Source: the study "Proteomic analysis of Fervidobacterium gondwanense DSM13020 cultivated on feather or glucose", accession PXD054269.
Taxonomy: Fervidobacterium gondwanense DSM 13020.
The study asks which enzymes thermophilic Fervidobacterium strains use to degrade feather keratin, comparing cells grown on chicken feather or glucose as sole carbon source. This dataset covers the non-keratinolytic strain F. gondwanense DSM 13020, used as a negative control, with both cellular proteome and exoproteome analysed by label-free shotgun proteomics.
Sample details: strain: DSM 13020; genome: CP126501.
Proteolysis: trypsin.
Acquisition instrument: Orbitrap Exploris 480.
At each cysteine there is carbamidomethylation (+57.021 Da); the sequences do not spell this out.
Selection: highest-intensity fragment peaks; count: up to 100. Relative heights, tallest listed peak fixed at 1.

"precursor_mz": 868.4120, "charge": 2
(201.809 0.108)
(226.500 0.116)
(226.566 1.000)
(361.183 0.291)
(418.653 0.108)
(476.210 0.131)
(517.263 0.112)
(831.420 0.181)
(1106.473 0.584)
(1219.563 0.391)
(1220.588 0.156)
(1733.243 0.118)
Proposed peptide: TTSNLLCDIELN(deam)GER
Estimated probability: 90%
Molecular formula: C70H118N20O29S; Theoretical neutral mass: 1734.8094 Da; Error: +0.0 ppm; Intensity explained: 51%; Species: Fervidobacterium gondwanense; Measured neutral mass: 1734.809 Da; Residues the ladder does not order: T1-L5, C7-D8, I9-L11, G13-R15
Matched peaks: 361.183 is y3 | 476.210 is y4 | 517.263 is b5 | 831.420 is y7 | 1106.473 is y9 | 1219.563 is y10